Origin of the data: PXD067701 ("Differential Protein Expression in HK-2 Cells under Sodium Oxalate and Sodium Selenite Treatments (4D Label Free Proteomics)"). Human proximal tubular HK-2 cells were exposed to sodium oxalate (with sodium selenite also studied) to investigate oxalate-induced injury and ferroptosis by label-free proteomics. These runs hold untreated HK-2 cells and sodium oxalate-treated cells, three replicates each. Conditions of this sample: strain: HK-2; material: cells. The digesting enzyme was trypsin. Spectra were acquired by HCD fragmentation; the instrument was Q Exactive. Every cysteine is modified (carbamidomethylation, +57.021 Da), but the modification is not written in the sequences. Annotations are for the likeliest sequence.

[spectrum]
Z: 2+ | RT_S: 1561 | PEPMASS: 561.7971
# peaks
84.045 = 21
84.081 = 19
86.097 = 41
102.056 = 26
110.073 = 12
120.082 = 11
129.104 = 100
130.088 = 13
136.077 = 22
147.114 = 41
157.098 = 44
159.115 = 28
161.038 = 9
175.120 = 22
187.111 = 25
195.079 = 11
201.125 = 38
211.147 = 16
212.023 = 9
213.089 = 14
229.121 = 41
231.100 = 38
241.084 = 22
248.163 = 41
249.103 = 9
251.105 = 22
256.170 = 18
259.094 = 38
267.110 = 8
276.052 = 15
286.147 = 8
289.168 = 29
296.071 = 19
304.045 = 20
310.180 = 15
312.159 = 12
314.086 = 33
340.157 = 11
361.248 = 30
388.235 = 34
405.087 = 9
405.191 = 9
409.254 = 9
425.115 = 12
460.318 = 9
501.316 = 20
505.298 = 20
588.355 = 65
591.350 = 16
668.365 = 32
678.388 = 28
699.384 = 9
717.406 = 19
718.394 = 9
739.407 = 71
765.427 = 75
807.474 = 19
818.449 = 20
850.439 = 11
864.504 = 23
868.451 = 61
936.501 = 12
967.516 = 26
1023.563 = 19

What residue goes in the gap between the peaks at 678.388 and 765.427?
The residue matching the gap of 87.039 is serine (S), residue mass 87.032.

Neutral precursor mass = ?
That works out to 1121.580 Da: (m/z − 1.00728) × 2.

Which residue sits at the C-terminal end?
It is lysine (K).

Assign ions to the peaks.
147.114 [y1 +K] | 248.163 [y2 +T] | 361.248 [y3 +L] | 460.318 [y4 +V] | 678.388 [y6 +SM] | 765.427 [y7 +S] | 259.094 [b2 +EE] | 129.104 [y1-H2O] | 130.088 [y1-NH3] | 241.084 [b2-H2O] | 340.157 [b3-H2O] | 102.056 [a1] | 231.100 [a2] | 84.045 [imm(E-H2O)] | 84.081 [imm(K-NH3)] | 86.097 [imm(L/I)]

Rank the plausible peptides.
EEVSSMVLTK
Posterior probability: 99%
Also possible: none

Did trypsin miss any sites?
No, none.